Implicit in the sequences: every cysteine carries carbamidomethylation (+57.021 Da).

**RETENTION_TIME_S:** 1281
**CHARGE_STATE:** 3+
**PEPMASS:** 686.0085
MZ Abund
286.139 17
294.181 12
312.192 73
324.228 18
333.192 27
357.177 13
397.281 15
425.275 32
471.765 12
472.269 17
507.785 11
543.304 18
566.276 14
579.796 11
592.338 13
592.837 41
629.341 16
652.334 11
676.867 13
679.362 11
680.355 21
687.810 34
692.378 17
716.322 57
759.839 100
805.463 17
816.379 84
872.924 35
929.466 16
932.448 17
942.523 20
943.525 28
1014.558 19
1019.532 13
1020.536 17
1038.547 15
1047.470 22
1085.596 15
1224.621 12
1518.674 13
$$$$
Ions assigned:
294.18 b3-H2O+
312.19 b3+
324.23 int. PLI
397.28 a4+
425.28 b4+
629.34 y4+
652.33 y17+++
687.81 y11++
716.32 y12++
759.84 y13++
816.38 y14++
872.92 y15++
929.47 y16++
932.45 y7+
1047.47 y8+
1518.67 y13+
Best candidate: TPLIISGPTEDSTDKYYR
Estimated confidence: probable
Elemental formula: C91H142N22O32
Calculated mass: 2055.0161 Da
Backbone bonds with an ion: 10 of 17
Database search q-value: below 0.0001
Protein match: Protein translocase subunit SecA (secA, Q1D1H8)
Order not shown by the fragments: P8-E10, S12-D14, K15-R18

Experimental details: Sample: Myxococcus xanthus. Conditions of this sample: material: cells; treatment: biotin 100 µM and cephalexin 35 µg/ml; time: 4 h; medium: 1% CTT liquid medium; extract: streptavidin enrichment of biotinylated proteins, on-bead tryptic digest. The protein sample was treated with trypsin for digestion. Fragmentation: HCD; instrument: Orbitrap Exploris 480.